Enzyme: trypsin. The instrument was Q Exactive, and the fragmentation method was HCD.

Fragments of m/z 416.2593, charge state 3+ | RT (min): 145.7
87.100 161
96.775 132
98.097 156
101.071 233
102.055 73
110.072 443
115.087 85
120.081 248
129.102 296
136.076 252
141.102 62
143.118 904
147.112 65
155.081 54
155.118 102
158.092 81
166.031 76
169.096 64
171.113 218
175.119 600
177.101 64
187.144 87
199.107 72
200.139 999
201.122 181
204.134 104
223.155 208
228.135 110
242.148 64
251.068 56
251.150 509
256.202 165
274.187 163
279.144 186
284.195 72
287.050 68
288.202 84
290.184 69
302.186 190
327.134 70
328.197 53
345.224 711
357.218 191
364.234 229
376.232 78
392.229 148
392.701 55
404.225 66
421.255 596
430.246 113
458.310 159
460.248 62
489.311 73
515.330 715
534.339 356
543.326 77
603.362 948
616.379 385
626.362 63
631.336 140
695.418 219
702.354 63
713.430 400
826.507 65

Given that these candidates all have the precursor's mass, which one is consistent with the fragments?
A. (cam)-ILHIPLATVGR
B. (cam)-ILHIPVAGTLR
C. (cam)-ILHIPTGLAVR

(C)
Count of matched b and y ions: 9 for A, 10 for B and 13 for C.

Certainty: 90%
Assignments: 110.072 imm H; 143.118 a1; 158.092 y1-NH3; 171.113 b1; 175.119 y1; 199.107 int. PT; 223.155 int. LH-CO; 242.148 int. GLA; 251.150 int. LH; 256.202 a2; 274.187 y2; 284.195 b2; 328.197 y3-NH3; 345.224 y3; 357.218 y7²⁺; 364.234 int. LHI; 421.255 b3; 458.310 y4; 515.330 y5; 534.339 b4; 616.379 y6; 695.418 y7-H2O; 713.430 y7; 826.507 y8